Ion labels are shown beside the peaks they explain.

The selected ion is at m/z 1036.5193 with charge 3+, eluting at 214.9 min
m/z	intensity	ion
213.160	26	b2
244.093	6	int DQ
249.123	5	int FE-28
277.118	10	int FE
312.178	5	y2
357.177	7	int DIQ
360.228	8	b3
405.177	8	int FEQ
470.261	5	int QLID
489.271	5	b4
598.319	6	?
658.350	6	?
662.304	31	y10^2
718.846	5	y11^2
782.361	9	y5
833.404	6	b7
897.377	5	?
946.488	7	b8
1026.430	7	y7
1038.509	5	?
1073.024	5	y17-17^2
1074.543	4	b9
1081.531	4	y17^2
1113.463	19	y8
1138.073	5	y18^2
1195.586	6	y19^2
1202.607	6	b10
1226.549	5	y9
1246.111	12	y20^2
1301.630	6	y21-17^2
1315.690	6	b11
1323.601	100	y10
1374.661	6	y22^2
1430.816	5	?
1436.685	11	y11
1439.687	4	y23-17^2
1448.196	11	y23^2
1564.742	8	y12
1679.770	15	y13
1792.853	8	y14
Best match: VIFEQTDIQQLIDQLPLSEDC(+125.05)ELHR
Confidence: 99%
Other possibilities: none in contention
Chemical formula: C136H215N35O46S
Calculated mass: 3106.5281 Da
Error: +2.6 ppm
Intensity explained: 94%
Bonds covered: 19 of 24
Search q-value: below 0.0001

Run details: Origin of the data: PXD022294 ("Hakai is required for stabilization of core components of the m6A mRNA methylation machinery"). Species: Drosophila melanogaster. Conditions of this sample: strain: S2R+; material: cells; genotype: control knockdown (lacZ dsRNA). Digestion: trypsin. Acquisition: HCD on Q Exactive Plus.